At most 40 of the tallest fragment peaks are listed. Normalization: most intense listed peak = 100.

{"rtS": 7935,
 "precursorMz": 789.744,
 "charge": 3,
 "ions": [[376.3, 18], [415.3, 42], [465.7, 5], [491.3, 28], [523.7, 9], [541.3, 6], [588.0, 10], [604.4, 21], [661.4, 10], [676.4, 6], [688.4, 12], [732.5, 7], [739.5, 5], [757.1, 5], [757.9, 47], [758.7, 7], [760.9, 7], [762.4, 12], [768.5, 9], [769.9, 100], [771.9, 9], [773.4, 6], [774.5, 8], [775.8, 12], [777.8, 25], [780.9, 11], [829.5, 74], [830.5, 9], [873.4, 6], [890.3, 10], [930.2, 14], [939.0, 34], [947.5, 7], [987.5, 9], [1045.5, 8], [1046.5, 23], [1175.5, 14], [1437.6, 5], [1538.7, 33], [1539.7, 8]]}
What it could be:
#1 (+229.16)-TPLFSDGVEM(+15.99)DTPQLDK(+229.16) 99%
Molecular formula: C98[13C]8H169N21[15N]2O35S | Bond coverage: 13 of 16 | Precursor neutral mass: 2366.210 Da | Residues whose order the peaks leave open: T1-L3, S5-D6
Interpreted peaks: 376.3 [y1], 415.3 [y5^2+], 465.7 [y6^2+], 491.3 [y2], 523.7 [b8^2+], 541.3 [b3], 588.0 [y8-H2O^2+], 604.4 [y3], 661.4 [y9^2+], 688.4 [b4], 732.5 [y4], 739.5 [y11^2+], 760.9 [b12-H2O^2+], 769.9 [b12^2+], 829.5 [y5], 830.5 [y5 iso1], 890.3 [b6], 939.0 [b15^2+], 947.5 [b7], 987.5 [b16-H2O^2+], 1045.5 [y7], 1046.5 [b8], 1175.5 [b9], 1437.6 [b11], 1538.7 [b12], 1539.7 [b12 iso1]

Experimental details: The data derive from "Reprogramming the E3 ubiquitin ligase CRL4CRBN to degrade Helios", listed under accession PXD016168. The sample comes from Homo sapiens. The sample: run type: fraction series; strain: Jurkat; material: cells; health: T-cell acute lymphoblastic leukemia cell line; time: 4 hours; tmt channels: vehicle (DMSO) x3, ALV1 1 µM, ALV2 1 µM; fraction: 4. Enzyme: trypsin. Instrument: Orbitrap Fusion Lumos (fragmentation by CID). Fragment tolerance: 0.5 m/z.